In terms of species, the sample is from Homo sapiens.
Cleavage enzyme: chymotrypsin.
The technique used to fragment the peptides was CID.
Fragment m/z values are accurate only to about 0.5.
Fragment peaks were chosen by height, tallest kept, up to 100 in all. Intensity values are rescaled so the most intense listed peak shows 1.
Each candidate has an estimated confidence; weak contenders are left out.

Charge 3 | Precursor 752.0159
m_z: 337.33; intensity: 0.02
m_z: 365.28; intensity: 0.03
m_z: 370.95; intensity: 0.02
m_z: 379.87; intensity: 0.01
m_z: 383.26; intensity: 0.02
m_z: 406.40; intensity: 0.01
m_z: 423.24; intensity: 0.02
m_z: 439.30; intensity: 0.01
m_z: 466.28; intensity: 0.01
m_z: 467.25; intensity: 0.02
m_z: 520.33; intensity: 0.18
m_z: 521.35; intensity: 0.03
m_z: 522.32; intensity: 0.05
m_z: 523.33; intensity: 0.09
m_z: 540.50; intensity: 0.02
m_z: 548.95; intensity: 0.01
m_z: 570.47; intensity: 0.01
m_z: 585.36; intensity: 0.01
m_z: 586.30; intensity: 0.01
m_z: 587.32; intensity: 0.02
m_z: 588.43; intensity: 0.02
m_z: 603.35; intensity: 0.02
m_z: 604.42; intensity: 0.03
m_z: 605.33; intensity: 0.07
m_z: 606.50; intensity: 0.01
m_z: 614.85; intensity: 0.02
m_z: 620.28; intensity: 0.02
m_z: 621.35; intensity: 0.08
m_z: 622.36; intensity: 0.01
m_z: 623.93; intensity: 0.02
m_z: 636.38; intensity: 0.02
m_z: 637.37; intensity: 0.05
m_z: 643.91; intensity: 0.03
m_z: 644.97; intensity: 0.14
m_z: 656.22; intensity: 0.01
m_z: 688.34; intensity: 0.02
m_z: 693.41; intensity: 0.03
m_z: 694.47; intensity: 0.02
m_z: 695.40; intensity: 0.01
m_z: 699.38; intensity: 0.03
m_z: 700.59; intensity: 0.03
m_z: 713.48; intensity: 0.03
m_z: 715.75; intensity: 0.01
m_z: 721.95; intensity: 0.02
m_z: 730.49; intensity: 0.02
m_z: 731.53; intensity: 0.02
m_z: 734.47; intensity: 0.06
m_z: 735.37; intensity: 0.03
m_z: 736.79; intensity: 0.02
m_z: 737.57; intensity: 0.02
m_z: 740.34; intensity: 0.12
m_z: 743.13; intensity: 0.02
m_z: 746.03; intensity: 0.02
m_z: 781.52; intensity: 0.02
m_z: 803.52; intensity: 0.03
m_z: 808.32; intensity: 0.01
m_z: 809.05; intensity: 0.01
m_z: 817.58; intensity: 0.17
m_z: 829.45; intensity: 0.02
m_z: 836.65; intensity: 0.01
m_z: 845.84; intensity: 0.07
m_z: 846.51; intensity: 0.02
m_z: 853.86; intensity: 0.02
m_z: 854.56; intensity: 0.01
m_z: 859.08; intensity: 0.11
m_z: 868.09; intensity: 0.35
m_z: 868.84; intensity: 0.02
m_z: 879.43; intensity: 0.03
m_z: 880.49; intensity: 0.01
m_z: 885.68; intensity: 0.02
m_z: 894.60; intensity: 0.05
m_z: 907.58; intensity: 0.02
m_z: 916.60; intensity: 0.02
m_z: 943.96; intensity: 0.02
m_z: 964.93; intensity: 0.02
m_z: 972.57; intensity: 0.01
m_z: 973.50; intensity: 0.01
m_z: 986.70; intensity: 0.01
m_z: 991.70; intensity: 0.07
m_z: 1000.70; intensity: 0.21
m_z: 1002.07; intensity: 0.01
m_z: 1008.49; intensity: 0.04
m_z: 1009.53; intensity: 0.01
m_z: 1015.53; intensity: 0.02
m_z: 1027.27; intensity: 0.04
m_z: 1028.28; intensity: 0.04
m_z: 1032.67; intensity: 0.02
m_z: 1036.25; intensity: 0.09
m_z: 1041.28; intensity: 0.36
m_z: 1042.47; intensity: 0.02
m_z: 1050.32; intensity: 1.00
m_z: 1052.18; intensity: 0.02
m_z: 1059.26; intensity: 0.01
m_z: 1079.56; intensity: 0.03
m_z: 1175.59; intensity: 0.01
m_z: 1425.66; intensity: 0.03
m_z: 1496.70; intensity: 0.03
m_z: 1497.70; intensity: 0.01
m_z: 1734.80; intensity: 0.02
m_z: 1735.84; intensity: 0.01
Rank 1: GPGRVPEGEEAC[Carbamidomethyl]GEAHTPPAVH 0.99
Calculated monoisotopic mass: 2253.0233 Da | Mass error: +1.1 ppm | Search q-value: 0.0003 | Protein: Vasorin (VASN, Q6EMK4) | Neutral mass: 2253.026 Da | Termini: one end was not made by the enzyme | Stretches of unproven order: G1-V5, G8-E9, G13-E14, P18-A20, V21-H22
Explained peaks: b21^2+ or y20^2+ at 1050.32; b21-H2O^2+ at 1041.28; b17^2+ at 868.09; b20^2+ at 1000.70; y5 at 520.33; b16^2+ at 817.58; b17-H2O^2+ at 859.08; y6 at 621.35; y16^2+ at 845.84; y17^2+ at 894.60; b10 at 1008.49; b7 at 693.41; b15 at 1496.70; b14^2+ at 713.48; b14 at 1425.66; b11 at 1079.56; b9 at 879.43; y5 isotope at 521.35; y10 at 1015.53; y8 at 829.45; y15^2+ at 781.52; b5 at 467.25; y12-H2O^2+ at 614.85; b18-H2O^2+ at 907.58; b15 isotope at 1497.70; b10 isotope at 1009.53; y6 isotope at 622.36; b9 isotope at 880.49